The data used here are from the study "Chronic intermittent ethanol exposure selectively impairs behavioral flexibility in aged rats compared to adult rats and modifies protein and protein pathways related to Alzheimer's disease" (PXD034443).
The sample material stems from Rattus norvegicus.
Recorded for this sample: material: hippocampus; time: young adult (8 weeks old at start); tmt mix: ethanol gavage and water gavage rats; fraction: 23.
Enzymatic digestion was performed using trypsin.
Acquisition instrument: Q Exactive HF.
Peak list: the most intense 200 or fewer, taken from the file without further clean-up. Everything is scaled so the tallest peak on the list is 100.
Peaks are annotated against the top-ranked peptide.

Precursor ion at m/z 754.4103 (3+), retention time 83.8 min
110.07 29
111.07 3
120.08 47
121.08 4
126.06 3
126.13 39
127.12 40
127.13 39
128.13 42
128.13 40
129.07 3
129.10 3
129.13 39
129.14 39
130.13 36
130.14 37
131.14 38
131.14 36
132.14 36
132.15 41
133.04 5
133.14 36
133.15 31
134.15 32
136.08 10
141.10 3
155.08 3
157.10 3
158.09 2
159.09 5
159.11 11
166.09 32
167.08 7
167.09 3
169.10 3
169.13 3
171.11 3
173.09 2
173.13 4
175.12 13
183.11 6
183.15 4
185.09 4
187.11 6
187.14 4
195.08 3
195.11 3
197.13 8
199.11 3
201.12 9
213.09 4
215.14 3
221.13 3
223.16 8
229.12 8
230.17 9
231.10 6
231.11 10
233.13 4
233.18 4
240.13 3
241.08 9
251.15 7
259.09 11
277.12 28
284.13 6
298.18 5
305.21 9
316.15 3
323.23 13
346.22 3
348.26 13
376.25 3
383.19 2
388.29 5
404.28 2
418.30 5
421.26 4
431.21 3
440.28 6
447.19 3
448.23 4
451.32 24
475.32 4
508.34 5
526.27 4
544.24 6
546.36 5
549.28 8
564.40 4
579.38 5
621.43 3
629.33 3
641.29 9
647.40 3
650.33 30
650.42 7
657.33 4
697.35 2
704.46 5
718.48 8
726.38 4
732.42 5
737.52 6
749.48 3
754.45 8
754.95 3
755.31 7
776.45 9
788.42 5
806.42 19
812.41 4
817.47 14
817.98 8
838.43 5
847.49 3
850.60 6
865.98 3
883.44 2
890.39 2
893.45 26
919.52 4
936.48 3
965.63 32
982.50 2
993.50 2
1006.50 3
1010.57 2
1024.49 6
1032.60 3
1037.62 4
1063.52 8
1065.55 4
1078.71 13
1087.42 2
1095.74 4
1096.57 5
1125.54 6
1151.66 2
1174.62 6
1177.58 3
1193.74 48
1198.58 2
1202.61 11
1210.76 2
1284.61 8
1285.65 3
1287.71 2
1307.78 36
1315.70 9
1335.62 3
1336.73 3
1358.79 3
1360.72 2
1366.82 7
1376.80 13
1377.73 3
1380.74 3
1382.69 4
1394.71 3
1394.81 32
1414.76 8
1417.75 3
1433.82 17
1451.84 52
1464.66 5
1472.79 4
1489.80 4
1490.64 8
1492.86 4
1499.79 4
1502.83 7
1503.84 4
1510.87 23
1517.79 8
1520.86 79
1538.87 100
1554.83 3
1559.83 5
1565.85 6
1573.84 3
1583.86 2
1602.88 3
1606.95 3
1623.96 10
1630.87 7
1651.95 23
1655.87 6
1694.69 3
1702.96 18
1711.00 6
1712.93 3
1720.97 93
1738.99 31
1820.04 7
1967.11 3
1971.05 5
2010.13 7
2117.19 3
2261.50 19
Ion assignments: 166.09 y1; 737.52 b1; 850.60 b2; 965.63 b3; 1078.71 b4; 1193.74 b5; 1307.78 b6; 1394.81 b7; 1451.84 b8; 1538.87 b9; 1651.95 b10; 1738.99 b11; 1967.11 b13; 277.12 y2-H2O; 1376.80 b7-H2O; 1433.82 b8-H2O; 1520.86 b9-H2O; 817.47 b10-H2O++; 1720.97 b11-H2O; 1820.04 b12-H2O; 1366.82 a7; 1510.87 a9; 1623.96 a10; 1711.00 a11; 159.11 int(SV-CO); 169.10 int(SV-H2O); 173.13 int(SL-CO); 183.11 int(SL-H2O); 187.11 int(SV); 201.12 int(SL); 229.12 int(LD); 231.10 int(EE-CO); 241.08 int(EE-H2O); 259.09 int(EE); 316.15 int(SVE); 120.08 immonium F; 305.21 cleaved tag; 126.13 tag reporter; 127.12 tag reporter; 127.13 tag reporter; 128.13 tag reporter; 128.13 tag reporter; 129.13 tag reporter; 129.14 tag reporter; 130.13 tag reporter; 130.14 tag reporter; 131.14 tag reporter; 131.14 tag reporter; 132.14 tag reporter; 132.15 tag reporter; 133.14 tag reporter; 133.15 tag reporter; 134.15 tag reporter; 121.08 immonium F iso1; 167.09 y1 iso1; 817.98 b10-H2O++ iso1
What it could be:
* [+304.2071]-K[+304.2071]LDLDNSGSLSVEEF, probability 0.99
Mods: a TMTpro tag on the N-terminus and a TMTpro tag on K1; Intensity explained: 65%; Bonds covered: 13 of 14